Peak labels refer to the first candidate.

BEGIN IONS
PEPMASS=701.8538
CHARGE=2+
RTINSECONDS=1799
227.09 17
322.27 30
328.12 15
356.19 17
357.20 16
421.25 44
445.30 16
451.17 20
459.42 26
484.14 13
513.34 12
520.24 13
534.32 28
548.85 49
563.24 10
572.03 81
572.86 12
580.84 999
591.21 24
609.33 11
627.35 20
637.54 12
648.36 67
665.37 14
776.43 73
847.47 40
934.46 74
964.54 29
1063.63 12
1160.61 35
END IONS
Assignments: 421.25 -> y3 +VM(+15.99)R | 534.32 -> y4 +I | 648.36 -> y5 +N | 776.43 -> y6 +Q | 847.47 -> y7 +A | 934.46 -> y8 +S | 1160.61 -> y10 +PE | 580.84 -> y10++ | 627.35 -> b6 | 572.03 -> y10-H2O++ | 451.17 -> b4-H2O | 609.33 -> b6-H2O | 964.54 -> b9-H2O
Sequence: ELPESAQNIVM(+15.99)R, 99%
Mods: oxidation on M11 | Formula: C58H99N17O21S | Precursor mass error: +0.6 ppm | Explained intensity: 83% | Bond coverage: 7 of 11 | From protein: Bifunctional pilus assembly protein PilQ/type II secretion pathway protein D (pilQ, A0A5M3T0T7) | Residues: 327-338 | Precursor neutral mass: 1401.693 Da | Peptide ends: one end was not made by the enzyme

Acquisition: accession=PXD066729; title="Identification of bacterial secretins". Experimental condition: organism: Limnospira platensis (Arthrospira platensis); material: cell envelope. Proteolysis: trypsin. The fragmentation method was CID, and the measurements were made on LTQ Orbitrap Elite. Expect fragment mass errors of up to 0.5 m/z.